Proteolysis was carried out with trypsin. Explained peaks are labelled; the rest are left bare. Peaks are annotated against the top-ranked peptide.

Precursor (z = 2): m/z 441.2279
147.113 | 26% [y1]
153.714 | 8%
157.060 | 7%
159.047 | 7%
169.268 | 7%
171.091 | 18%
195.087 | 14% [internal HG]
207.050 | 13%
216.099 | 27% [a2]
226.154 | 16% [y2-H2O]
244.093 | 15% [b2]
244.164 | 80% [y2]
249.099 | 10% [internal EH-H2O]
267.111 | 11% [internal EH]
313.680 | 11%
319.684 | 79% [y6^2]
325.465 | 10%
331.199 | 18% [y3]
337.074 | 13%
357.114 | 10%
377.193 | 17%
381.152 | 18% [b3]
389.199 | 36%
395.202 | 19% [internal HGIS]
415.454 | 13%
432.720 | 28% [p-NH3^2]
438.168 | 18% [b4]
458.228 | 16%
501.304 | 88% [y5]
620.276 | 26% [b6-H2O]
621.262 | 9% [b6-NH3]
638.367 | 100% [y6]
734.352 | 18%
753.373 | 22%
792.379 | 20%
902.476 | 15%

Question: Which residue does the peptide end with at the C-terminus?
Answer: K, lysine.

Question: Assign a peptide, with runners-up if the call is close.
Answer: NEHGISPK (99%)